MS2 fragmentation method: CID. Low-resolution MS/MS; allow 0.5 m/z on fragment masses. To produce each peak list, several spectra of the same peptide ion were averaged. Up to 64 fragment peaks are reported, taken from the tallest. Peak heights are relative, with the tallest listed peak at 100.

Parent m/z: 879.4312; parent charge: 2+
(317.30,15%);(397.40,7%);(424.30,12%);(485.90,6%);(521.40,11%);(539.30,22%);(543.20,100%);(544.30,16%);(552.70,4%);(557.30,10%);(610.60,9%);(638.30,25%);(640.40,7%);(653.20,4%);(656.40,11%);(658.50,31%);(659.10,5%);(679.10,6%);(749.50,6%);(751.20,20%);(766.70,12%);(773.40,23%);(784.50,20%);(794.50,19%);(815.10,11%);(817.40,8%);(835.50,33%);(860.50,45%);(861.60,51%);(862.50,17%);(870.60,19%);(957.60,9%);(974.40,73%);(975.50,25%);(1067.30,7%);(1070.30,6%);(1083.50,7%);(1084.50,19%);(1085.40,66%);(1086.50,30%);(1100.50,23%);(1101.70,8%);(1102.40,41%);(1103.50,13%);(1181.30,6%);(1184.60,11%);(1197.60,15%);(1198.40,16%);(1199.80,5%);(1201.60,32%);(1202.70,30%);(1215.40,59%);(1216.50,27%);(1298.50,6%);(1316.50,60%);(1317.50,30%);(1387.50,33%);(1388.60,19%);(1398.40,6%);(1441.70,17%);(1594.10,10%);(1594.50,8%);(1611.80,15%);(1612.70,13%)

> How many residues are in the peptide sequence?
The peptide has 17 residues.

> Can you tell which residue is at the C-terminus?
K (lysine).

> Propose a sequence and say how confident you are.
1) LGSLADVQNSDDPEGLK | confident, 99%

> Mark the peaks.
317.30	y3
424.30	b5-H2O
539.30	b6-H2O
543.20	y5
544.30	y5 13C
557.30	b6
638.30	b7-H2O
640.40	y6-H2O
656.40	b7
658.50	y6
659.10	y12²⁺
751.20	y14²⁺
773.40	y7
784.50	b8
794.50	y15²⁺
860.50	y8
870.60	p-H2O²⁺
974.40	y9
975.50	y9 13C
1083.50	b11-NH3
1084.50	y10-H2O
1100.50	b11
1101.70	b11 13C
1102.40	y10
1103.50	y10 13C
1184.60	y11-NH3
1197.60	b12-H2O
1198.40	b12-NH3
1201.60	y11
1202.70	y11 13C
1215.40	b12
1216.50	b12 13C
1298.50	y12-H2O
1316.50	y12
1317.50	y12 13C
1387.50	y13
1388.60	y13 13C
1441.70	b14
1594.50	b16-NH3
1611.80	b16
1612.70	b16 13C

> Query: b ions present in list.
b6, b7, b8, b11, b12, b14 and b16.

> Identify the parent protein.
Protein mago nashi homolog (mnh1, O43037), residues 103 to 119.